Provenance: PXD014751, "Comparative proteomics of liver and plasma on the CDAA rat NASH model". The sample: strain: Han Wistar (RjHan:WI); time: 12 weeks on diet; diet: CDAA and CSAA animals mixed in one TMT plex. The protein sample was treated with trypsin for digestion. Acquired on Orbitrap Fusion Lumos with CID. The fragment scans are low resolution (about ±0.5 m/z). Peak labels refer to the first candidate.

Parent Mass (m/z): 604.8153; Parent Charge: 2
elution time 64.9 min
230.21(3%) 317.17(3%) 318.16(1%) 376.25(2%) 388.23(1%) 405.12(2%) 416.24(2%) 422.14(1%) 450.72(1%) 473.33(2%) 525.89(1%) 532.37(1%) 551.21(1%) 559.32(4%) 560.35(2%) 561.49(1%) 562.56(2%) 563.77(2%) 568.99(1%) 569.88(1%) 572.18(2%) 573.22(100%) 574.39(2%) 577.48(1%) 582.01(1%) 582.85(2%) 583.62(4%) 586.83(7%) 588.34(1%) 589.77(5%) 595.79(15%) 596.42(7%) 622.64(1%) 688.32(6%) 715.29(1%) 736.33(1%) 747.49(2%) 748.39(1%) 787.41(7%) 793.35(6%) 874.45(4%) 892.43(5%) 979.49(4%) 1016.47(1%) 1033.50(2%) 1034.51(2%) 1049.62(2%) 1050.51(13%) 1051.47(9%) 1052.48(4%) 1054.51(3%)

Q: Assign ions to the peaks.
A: 317.17 -> b1; 405.12 -> y3-NH3; 416.24 -> b2; 473.33 -> b3; 595.79 -> parent-H2O++; 688.32 -> b5; 787.41 -> b6; 793.35 -> y7; 892.43 -> y8; 1034.51 -> b8

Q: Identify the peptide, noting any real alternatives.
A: [TMT6plex]-SVGSQVSC[Carbamidomethyl]R 99%

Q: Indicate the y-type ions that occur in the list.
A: y7 and y8.